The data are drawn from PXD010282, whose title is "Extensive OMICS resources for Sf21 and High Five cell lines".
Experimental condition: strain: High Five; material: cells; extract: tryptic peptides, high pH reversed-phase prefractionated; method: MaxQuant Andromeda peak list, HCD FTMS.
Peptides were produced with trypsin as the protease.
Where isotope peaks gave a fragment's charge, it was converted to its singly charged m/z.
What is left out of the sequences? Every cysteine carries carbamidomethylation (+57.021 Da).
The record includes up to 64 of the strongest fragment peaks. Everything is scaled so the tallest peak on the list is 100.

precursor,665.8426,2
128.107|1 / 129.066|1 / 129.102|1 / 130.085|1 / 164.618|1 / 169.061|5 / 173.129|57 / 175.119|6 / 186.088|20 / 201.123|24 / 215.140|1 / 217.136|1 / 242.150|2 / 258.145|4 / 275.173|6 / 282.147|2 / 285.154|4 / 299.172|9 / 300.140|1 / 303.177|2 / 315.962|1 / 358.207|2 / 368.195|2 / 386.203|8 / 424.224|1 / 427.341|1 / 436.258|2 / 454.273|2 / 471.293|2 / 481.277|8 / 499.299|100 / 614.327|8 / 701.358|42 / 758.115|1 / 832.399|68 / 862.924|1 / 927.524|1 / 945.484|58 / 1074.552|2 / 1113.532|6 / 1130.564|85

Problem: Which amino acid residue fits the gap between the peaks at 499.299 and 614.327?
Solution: Here the gap is 115.028, a match for aspartate (D) with its residue mass of 115.027.

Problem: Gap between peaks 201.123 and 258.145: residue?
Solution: Gap: 57.022 | Match: glycine (G) | Residue mass: 57.021

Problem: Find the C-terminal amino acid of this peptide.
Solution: It is arginine (R).

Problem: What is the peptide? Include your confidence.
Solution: TVGQLMSDPVQR
Confidence: 99%

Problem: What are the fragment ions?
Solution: {"499.30": "y4", "1130.56": "y10", "945.48": "y8", "173.13": "a2", "701.36": "y6", "201.12": "b2", "186.09": "internal GQ", "299.17": "internal GQL", "614.33": "y5", "386.20": "b4", "481.28": "b5-H2O", "1113.53": "y10-NH3", "175.12": "y1", "258.15": "b3", "285.15": "internal VGQ", "242.15": "internal QL", "303.18": "y2", "358.21": "a4", "368.20": "b4-H2O"}

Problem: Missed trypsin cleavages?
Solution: No missed sites.

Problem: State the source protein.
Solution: Protein zwilch (LOC113496621, A0A7E5VTM9, Trichoplusia ni), residues 604 to 615.

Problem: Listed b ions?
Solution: b2, b3 and b4.

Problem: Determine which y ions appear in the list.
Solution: y1, y2, y4, y5, y6, y8 and y10.